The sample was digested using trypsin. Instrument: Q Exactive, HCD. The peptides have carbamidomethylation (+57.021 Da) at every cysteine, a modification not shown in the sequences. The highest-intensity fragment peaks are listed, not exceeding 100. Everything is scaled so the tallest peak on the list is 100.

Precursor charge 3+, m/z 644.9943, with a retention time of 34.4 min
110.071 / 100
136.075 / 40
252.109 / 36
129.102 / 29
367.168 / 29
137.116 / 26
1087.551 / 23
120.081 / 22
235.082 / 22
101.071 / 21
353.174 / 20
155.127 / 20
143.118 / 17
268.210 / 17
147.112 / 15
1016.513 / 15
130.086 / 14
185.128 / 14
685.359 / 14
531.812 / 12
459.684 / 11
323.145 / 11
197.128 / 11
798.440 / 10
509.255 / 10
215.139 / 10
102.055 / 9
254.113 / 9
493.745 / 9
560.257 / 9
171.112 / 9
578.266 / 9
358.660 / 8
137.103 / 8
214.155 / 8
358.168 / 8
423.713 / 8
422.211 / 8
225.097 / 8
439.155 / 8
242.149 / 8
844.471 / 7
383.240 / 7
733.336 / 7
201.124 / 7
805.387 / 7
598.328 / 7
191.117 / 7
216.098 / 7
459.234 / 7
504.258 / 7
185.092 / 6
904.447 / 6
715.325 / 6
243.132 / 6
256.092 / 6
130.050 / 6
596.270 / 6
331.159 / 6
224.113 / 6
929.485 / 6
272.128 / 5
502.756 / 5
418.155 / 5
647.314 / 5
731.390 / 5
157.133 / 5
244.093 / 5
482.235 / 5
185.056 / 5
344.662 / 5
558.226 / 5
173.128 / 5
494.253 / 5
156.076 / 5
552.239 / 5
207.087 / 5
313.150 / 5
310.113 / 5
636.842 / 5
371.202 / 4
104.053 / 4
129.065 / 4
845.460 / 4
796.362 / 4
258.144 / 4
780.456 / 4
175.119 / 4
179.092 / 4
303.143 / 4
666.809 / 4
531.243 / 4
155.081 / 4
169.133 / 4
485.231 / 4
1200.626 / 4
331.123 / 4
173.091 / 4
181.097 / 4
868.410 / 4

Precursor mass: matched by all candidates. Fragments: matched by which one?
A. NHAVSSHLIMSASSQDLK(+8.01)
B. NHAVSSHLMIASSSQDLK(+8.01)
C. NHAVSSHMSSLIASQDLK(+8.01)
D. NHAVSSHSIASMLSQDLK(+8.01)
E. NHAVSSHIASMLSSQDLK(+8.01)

NHAVSSHIASMLSSQDLK(+8.01), option E.

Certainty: 0.99
Peak annotations: Imm-H = 110.07, b_2 = 252.11, b_7++ = 367.17, y_1-H2O = 137.12, y_10 = 1087.55, b_2-NH3 = 235.08, Imm-Q = 101.07, y_1 = 155.13, int. AV-CO = 143.12, y_2 = 268.21, y_9 = 1016.51, int. IA = 185.13, y_6 = 685.36, b_3 = 323.15, y_7 = 798.44, b_5 = 509.26, b_10-H2O++ = 493.75, int. AV = 171.11, b_6-H2O = 578.27, b_7-NH3++ = 358.66, b_7-H2O++ = 358.17, b_8++ = 423.71, b_4 = 422.21, int. SH = 225.10, y_3 = 383.24, b_7 = 733.34, int. LS = 201.12, y_5 = 598.33, int. SQ = 216.10, b_9++ = 459.23, b_7-H2O = 715.33, b_6 = 596.27, a_2 = 224.11, y_8 = 929.49, b_10++ = 502.76, int. SSQD = 418.16, int. IA-CO = 157.13, int. QD = 244.09, int. LS-CO = 173.13, int. SH-H2O = 207.09, Imm-M = 104.05, int. AVS = 258.14, y_11 = 1200.63, int. SQD = 331.12